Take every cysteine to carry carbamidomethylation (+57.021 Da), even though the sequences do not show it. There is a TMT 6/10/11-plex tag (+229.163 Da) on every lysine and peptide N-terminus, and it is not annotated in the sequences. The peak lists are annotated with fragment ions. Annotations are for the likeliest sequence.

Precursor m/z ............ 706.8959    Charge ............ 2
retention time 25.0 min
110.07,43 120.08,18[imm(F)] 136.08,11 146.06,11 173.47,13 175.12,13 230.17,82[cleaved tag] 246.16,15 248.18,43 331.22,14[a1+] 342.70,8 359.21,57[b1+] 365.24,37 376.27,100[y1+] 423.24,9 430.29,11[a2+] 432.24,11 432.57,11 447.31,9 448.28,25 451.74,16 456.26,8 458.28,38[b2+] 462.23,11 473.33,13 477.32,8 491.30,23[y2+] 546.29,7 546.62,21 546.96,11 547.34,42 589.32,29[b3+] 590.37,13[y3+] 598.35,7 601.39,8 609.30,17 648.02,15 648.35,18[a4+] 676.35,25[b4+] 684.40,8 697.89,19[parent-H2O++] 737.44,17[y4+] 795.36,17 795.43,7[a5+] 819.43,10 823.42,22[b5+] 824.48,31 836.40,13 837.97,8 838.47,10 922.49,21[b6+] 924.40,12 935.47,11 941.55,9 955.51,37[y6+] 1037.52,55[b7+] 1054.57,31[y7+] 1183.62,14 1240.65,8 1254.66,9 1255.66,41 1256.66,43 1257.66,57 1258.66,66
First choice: EVMSFVDK
Match confidence: 99%
Mods: only the fixed ones | Molecular formula: C58[13C]8H107N11[15N]2O18S | Calculated mass: 1411.7787 Da | Explained intensity: 44% | Protein match: Dynamin-like GTPase MGM1, mitochondrial (MGM1, G0SGC7)

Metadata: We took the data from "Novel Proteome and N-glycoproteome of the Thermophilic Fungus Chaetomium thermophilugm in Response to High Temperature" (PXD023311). The sample was prepared from Thermochaetoides thermophila. Sample conditions: strain: CGMCC 3.17990; material: mycelium; medium: CCM medium; time: 3 days growth; temperature: 30, 50 and 55 °C mixed in one TMT set; fraction: 1. The digesting enzyme was trypsin. Data were collected with HCD fragmentation on Q Exactive Plus.